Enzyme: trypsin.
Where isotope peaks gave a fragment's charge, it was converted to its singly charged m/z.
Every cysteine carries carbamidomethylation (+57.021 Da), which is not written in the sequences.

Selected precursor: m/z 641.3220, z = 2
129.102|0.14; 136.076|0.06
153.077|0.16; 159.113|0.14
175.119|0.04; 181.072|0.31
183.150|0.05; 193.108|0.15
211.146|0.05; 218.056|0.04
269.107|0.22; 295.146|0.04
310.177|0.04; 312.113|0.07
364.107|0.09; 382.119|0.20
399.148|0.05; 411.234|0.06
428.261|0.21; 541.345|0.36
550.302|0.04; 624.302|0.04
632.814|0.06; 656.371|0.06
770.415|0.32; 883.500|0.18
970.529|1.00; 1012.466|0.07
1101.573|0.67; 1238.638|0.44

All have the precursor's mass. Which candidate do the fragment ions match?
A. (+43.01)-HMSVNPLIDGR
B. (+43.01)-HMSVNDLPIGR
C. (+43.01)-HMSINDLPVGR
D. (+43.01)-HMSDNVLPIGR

(C)

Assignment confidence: 0.90
Explained peaks: 175.119 -> y1+, 428.261 -> y4+, 541.345 -> y5+, 656.371 -> y6+, 770.415 -> y7+, 883.500 -> y8+, 970.529 -> y9+, 1101.573 -> y10+, 181.072 -> b1+, 312.113 -> b2+, 399.148 -> b3+, 411.234 -> y4-NH3+, 153.077 -> a1+, 632.814 -> precursor-NH3++, 183.150 -> internal-LP-CO, 211.146 -> internal-LP